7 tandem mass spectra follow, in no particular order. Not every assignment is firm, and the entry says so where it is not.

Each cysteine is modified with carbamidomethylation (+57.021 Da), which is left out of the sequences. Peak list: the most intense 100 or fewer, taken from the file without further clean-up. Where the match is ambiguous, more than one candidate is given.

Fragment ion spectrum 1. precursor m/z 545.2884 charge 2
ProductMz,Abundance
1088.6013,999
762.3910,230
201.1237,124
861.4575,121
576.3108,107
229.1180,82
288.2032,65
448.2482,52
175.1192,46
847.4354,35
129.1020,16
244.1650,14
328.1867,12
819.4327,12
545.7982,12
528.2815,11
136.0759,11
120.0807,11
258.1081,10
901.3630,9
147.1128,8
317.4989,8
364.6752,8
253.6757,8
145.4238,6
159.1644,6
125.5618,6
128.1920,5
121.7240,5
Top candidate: DIVWQSSVR
Conf.: 0.95
Calculated mass: 1088.5615 Da
Neutral mass: 1088.562 Da
Peak assignments:
m/z 175.1192: y1+
m/z 201.1237: a2+
m/z 229.1180: b2+
m/z 328.1867: b3+
m/z 448.2482: y4+
m/z 576.3108: y5+
m/z 762.3910: y6+
m/z 861.4575: y7+

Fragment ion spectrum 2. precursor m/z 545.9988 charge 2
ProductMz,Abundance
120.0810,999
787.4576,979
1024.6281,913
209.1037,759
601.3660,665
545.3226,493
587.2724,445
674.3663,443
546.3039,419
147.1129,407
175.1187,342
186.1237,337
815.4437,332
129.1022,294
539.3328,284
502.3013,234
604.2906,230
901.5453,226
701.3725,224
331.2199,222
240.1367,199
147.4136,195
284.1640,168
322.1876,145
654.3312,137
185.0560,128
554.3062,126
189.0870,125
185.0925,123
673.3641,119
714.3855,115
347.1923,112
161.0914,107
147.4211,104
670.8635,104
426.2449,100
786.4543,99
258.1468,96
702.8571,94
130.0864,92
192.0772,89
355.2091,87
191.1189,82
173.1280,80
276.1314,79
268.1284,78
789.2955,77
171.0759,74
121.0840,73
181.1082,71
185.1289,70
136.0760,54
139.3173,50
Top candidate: no reliable match
Neutral mass: 1089.983 Da

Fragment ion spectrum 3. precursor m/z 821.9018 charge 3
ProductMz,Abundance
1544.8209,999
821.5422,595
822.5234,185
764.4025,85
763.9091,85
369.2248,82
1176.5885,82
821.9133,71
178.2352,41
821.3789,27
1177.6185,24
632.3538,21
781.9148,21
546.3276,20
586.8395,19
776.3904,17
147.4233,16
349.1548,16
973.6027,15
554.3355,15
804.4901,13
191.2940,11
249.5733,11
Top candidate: no reliable match
Neutral mass: 2462.684 Da

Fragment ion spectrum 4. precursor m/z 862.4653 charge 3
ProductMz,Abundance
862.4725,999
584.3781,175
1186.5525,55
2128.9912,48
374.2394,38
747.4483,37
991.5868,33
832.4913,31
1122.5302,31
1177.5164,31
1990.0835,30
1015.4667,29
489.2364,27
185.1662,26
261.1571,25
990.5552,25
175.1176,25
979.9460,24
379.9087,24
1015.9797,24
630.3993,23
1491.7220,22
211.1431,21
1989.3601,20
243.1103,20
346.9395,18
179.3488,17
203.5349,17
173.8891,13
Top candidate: unknown
Neutral mass: 2584.374 Da

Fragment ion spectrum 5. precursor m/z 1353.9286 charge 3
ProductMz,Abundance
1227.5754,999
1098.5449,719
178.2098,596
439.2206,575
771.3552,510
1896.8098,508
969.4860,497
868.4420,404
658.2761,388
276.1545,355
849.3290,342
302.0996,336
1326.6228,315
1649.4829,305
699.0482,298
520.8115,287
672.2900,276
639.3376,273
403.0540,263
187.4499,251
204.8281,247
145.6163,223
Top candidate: EQDGEVLPMGSTVEM[+15.9949]LSTENPDNDEVEETTQSIYEK
Conf.: 0.50
Other contenders: EQDGEVLPM[+15.9949]GSTVEMLSTENPDNDEVEETTQSIYEK 0.40
Neutral mass: 4058.764 Da
Peak assignments under the best match:
m/z 276.1545: y2+
m/z 302.0996: int DGE
m/z 439.2206: y3+
m/z 639.3376: y5+
m/z 658.2761: b6+
m/z 771.3552: b7+
m/z 868.4420: y7+
m/z 969.4860: y8+
m/z 1098.5449: y9+
m/z 1227.5754: y10+
m/z 1326.6228: y11+
m/z 1896.8098: y16+

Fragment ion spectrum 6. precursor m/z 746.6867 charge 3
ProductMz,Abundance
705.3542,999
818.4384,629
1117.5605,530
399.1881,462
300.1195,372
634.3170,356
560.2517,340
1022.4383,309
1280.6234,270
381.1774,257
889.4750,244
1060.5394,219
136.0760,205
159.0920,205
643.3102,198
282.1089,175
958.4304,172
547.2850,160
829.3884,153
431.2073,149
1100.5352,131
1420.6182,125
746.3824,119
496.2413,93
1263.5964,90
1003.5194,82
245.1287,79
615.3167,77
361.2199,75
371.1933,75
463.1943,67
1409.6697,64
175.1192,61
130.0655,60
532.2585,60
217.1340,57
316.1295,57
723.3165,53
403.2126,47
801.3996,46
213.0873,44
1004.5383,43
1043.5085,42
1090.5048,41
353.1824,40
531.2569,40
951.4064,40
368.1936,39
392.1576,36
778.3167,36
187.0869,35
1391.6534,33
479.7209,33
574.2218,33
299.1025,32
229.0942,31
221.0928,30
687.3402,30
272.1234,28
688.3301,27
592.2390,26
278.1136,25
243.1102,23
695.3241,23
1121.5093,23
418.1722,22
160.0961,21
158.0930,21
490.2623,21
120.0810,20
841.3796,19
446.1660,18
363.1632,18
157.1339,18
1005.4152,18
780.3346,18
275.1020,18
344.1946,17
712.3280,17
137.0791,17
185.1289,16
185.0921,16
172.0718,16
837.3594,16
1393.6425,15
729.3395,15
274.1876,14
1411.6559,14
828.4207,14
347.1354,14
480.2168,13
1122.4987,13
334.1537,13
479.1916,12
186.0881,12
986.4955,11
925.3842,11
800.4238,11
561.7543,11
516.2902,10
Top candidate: unassigned
Neutral mass: 2237.038 Da

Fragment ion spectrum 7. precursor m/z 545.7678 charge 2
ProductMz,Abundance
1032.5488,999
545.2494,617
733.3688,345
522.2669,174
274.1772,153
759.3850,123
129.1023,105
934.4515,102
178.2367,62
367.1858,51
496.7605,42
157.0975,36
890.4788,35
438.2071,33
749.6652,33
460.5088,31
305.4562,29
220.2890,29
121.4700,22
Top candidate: GVSNPNPYSR
Conf.: 0.70
Neutral mass: 1089.521 Da
Peak assignments:
m/z 129.1023: a2+
m/z 157.0975: b2+
m/z 367.1858: y6++
m/z 438.2071: b5-NH3+
m/z 522.2669: y4+
m/z 733.3688: y6+
m/z 934.4515: y8+

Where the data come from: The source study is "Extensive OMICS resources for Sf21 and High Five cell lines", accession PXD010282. The study's record names Spodoptera frugiperda and Trichoplusia ni. Digestion enzyme: trypsin. Peaks come from MaxQuant's processed lists, in which most multiply charged fragments are given as 1+.